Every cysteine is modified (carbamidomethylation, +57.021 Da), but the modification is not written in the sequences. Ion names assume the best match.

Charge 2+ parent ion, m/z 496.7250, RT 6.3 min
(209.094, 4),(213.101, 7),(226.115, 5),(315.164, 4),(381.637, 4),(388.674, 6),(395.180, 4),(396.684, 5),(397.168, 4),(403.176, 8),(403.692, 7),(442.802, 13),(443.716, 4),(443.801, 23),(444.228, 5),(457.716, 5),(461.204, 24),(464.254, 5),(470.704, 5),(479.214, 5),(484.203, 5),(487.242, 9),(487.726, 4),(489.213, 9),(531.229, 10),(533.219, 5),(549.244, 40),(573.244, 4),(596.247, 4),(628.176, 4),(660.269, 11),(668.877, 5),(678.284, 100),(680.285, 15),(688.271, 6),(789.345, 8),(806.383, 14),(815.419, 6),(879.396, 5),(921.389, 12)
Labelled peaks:
549.244 → y4
678.284 → y5 +E
806.383 → y6 +K
403.692 → y6 2+
921.389 → y7 +D
461.204 → y7 2+
315.164 → b3 +ADK
573.244 → b5 +EE
403.176 → y3-NH3
531.229 → y4-H2O
660.269 → y5-H2O
789.345 → y6-NH3
395.180 → y6-NH3 2+
487.726 → precursor-H2O 2+
Best match: ADKEEMNR
Conf.: 0.99
Formula: C38H65N13O16S
Matched intensity: 59%
Bond coverage: 5 of 7
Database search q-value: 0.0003
From protein: V-type proton ATPase subunit C 1 (ATP6V1C1, P21283)
Taxon: Homo sapiens
Measured neutral mass: 991.435 Da
Residues the ladder does not order: M6-R8

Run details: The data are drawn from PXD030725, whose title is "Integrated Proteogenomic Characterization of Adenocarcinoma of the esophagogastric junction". In terms of species, the sample is from Homo sapiens. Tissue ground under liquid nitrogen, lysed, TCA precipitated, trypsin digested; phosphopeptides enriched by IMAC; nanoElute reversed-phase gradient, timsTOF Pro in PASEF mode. Conditions of this sample: material: esophagogastric junction tissue. Protease used: trypsin.